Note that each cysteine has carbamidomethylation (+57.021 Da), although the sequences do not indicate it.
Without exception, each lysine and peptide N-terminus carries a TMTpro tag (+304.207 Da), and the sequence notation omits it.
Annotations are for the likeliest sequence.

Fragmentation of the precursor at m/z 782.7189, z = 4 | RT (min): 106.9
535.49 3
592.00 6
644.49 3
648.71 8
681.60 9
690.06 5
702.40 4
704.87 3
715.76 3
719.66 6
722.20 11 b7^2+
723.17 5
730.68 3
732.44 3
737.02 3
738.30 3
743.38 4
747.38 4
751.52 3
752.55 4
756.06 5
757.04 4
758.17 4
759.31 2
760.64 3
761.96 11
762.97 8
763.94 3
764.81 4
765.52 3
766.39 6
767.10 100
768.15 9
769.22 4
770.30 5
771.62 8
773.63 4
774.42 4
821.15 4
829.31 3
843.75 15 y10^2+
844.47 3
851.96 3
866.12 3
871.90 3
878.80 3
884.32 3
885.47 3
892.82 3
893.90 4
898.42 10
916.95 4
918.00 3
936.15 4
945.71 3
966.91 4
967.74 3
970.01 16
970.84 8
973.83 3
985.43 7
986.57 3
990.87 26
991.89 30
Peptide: FKGQILM(ox)PNIGYGSNKK, near certain, 99%
Calculated monoisotopic mass: 3126.8370 Da
Mass error: +3.0 ppm
Intensity explained: 6%
Cleavages seen: 1 of 16
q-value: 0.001
From protein: Large ribosomal subunit protein eL32 (RPL32, P62910)
Taxon: Homo sapiens
Precursor neutral mass: 3126.846 Da

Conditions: Sample source (organism): Homo sapiens. Enzyme: trypsin. Precursors were fragmented using CID; instrument: Orbitrap Fusion. Fragment masses are of low resolution, good to about 0.5 m/z.